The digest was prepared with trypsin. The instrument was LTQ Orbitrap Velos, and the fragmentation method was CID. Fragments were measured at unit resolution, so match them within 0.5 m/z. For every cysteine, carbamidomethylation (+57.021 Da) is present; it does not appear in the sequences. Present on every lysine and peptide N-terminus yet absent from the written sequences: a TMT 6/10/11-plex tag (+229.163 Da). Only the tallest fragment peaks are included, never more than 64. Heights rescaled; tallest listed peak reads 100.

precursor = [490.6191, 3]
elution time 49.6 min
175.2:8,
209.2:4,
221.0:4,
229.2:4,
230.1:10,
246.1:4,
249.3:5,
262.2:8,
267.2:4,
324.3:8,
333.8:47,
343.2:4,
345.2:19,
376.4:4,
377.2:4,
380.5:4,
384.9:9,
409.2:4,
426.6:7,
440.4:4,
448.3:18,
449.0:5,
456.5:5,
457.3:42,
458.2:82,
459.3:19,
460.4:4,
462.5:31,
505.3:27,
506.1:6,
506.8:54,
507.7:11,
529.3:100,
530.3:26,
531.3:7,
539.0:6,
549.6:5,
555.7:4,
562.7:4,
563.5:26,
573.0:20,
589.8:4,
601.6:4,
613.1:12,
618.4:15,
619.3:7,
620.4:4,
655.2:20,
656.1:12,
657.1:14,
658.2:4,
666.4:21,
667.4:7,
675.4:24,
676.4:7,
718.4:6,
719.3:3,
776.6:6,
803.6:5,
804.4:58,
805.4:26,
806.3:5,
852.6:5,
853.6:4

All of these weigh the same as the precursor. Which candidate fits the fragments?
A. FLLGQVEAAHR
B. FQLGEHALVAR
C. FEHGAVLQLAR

B fits best. For the b and y ions, the match counts are 2 for A, 18 for B and 5 for C.

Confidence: 99%
Peak identities:
y(1) 175.2
y(4)²⁺ 230.1
y(2) 246.1
y(6)²⁺ 333.8
y(3) 345.2
b(1) 377.2
y(4) 458.2
y(4) M+1 459.3
b(6)-H2O²⁺ 462.5
b(2) 505.3
b(2) M+1 506.1
b(7)²⁺ 506.8
y(5) 529.3
y(5) M+1 530.3
b(8)²⁺ 563.5
b(9)²⁺ 613.1
b(3) 618.4
b(3) M+1 619.3
y(6) 666.4
y(6) M+1 667.4
b(4) 675.4
b(4) M+1 676.4
b(5) 804.4
b(5) M+1 805.4
y(8) 852.6